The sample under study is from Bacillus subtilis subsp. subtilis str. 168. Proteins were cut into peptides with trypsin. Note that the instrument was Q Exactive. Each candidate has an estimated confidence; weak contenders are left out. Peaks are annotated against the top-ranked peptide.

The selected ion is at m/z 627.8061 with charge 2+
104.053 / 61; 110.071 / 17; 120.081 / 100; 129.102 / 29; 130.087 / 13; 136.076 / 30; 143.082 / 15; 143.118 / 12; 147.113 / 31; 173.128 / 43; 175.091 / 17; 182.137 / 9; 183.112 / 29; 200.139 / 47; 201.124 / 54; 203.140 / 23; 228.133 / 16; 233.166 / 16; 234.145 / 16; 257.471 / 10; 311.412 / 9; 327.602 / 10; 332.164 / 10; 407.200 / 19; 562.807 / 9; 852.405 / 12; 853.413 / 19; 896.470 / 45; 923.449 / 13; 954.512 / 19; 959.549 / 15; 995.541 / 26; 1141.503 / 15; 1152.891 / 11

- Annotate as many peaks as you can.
  104.053 = Imm-M; 120.081 = Imm-F; 129.102 = y1-H2O; 130.087 = y1-NH3; 147.113 = y1; 173.128 = a2; 183.112 = b2-H2O; 200.139 = IN-CO internal; 201.124 = b2; 228.133 = IN internal; 234.145 = y2; 332.164 = b3; 852.405 = y7; 923.449 = y8; 1141.503 = y10

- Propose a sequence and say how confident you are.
  1) ISMAFDINESK 99%

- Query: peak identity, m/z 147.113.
  For m/z 147.113, the assignment is y1: the last residue (K), charge 1+.